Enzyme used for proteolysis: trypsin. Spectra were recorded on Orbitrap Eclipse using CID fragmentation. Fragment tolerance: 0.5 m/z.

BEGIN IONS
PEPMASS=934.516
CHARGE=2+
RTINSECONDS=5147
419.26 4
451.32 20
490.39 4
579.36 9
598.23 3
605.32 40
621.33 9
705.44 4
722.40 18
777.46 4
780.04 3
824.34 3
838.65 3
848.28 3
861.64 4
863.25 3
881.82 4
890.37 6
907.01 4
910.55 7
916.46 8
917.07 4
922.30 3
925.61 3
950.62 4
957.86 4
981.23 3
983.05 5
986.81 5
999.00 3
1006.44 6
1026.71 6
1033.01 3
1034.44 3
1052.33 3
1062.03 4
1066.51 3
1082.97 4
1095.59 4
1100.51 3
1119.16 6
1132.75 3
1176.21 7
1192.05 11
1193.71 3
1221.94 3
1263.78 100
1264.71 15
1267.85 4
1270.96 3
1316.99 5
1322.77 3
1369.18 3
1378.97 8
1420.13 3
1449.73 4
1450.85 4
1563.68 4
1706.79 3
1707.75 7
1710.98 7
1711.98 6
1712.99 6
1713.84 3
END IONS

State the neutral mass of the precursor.
1867.017 Da. Working: subtract the proton mass 1.00728 from the m/z, then multiply by 2.

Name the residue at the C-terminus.
Arginine, symbol R.

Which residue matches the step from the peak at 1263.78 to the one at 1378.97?
The gap equals 115.19 and corresponds to aspartate (D), which has a residue mass of 115.03.

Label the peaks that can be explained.
y10 (1263.78) | b3 (605.32) | y3 (451.32) | y10 M+1 (1264.71) | y11 (1378.97) | b7-H2O (1026.71) | y12 M+1 (1450.85) | b2 (490.39) | b1 (419.26) | y12 (1449.73) | y4 (598.23) | prec-H2O(2+) (925.61)

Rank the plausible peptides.
1) (+304.21)-NADPEVNLLFYLR (prob. 98%)

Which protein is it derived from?
Aldehyde oxidase 3 (Aox3, G3X982), residues 23 to 35.

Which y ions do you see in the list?
y3, y4, y10, y11 and y12.

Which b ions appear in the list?
b1, b2 and b3.

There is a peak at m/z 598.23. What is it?
Ion y4 is the peak at m/z 598.23: the last 4 residues (FYLR), charge 1+.